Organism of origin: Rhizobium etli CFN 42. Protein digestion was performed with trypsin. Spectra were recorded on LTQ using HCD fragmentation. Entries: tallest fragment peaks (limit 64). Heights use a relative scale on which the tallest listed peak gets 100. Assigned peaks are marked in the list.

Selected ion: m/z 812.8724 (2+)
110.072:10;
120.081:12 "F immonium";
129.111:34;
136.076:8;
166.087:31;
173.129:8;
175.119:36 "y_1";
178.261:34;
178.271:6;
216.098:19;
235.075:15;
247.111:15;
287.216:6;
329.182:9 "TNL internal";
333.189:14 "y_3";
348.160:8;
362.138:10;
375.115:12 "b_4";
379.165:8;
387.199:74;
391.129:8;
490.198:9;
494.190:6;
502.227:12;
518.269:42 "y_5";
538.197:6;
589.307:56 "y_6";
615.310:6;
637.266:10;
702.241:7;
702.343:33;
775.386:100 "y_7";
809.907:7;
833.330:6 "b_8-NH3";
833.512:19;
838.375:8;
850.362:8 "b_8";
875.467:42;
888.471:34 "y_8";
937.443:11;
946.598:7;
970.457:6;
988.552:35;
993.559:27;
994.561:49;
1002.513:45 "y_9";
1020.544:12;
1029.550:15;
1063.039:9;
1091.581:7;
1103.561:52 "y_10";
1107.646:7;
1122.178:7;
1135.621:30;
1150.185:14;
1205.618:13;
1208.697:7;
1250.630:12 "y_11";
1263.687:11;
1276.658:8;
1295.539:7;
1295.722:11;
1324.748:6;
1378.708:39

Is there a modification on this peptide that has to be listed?
None.

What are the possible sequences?
GSDDFTNLWAGQSAR
Conf.: almost certain, 99%

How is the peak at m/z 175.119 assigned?
That peak, m/z 175.119, is y_1: the last residue (R), charge 1+.

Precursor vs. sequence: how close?
Error +1.5 ppm vs. calculated m/z 812.8712.

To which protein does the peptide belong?
Nitronate monooxygenase (RHE_PF00539, Q2JYA8), residues 374 to 388.